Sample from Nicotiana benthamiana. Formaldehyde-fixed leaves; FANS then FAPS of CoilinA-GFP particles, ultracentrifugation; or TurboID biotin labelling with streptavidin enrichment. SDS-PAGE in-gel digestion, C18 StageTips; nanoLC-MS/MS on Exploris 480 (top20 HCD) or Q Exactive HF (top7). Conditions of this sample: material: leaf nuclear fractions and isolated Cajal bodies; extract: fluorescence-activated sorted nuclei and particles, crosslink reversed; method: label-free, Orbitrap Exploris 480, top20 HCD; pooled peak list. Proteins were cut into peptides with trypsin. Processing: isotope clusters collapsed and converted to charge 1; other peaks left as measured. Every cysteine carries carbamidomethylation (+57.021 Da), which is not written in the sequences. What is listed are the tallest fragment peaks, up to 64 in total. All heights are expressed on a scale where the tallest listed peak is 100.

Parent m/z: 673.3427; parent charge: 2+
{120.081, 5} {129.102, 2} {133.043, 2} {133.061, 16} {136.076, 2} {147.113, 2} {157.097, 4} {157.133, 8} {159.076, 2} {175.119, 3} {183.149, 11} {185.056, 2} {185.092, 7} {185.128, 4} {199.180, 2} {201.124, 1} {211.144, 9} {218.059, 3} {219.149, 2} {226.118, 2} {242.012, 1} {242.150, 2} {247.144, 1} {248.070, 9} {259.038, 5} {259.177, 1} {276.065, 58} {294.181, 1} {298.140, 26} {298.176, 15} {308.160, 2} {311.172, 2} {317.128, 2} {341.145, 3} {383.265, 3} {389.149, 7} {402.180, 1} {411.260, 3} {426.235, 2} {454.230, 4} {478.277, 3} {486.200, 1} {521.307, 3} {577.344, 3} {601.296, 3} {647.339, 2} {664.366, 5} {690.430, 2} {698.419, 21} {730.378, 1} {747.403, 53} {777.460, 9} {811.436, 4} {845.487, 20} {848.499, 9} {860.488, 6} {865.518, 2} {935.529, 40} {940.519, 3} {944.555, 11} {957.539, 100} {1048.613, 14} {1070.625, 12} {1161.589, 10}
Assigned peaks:
  147.113 y1
  294.181 y2
  521.307 y4
  747.403 y6
  860.488 y7
  957.539 y8
  1070.625 y9
  276.065 b2
  389.149 b3
  486.200 b4
  129.102 y1-H2O
  730.378 y6-NH3
  940.519 y8-NH3
  248.070 a2
  183.149 int(LP-CO)
  211.144 int(LP)
  341.145 int(PEN)
  454.230 int(LPEN)
  601.296 int(PENLF)
  664.366 int(PLPENL)
  120.081 imm(F)
  133.043 imm(C(cam))
Assignment: DCLPLPENLFK (0.99)
PTMs: only the fixed ones
Theoretical neutral mass: 1344.6748 Da
Error: -2.9 ppm
Precursor neutral mass: 1344.671 Da
Residues whose order the peaks leave open: D1-C2, P6-E7, N8-L9